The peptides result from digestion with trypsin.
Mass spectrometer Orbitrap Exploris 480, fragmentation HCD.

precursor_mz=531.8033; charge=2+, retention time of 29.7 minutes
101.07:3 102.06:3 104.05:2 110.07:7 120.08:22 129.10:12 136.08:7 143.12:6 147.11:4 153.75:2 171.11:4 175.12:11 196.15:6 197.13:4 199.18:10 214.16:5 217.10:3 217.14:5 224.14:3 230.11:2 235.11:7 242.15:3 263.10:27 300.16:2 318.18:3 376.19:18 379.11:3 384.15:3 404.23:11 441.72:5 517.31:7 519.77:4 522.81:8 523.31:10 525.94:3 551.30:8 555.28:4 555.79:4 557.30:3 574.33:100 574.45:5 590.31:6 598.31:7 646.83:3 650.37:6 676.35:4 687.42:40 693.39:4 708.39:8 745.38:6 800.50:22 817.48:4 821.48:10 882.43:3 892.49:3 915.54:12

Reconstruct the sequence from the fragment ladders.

Neutral precursor mass: 1061.592 Da, from m/z 531.8033 at charge 2+.

Reading the y ions from the C-terminus, with water plus a proton (19.018) as the start:
y1 175.12: +156.10 = R
y3 404.23: +229.11 = a gap that could be Q + T
y4 517.31: +113.08 = L/I
y5 574.33: +57.02 = G
y6 687.42: +113.09 = L/I
y7 800.50: +113.08 = L/I
y8 915.54: +115.04 = D
Remaining mass between the last y ion and MH+: 147.06 = F

The b ladder begins at 1.007 (a proton) and is read from the N-terminus:
b2 263.10: +262.09 = a gap that could be D + F, or M + M
b3 376.19: +113.09 = L/I

These steps get as far as FDLLGL[gap 229.11]R, leaving the gaps open. L is written for L/I.

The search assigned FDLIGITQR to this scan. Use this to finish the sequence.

229.11: TQ, 229.106 by calculation
Calculated mass 1061.587 Da; observed 1061.592 Da.

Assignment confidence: 99%
Fragment matches: 175.12 -> y1, 404.23 -> y3, 517.31 -> y4, 574.33 -> y5, 687.42 -> y6, 800.50 -> y7, 915.54 -> y8, 263.10 -> b2, 376.19 -> b3, 557.30 -> y5-NH3, 235.11 -> a2, 143.12 -> int(IG-CO), 171.11 -> int(IG), 230.11 -> int(TQ), 101.07 -> Imm-Q, 120.08 -> Imm-F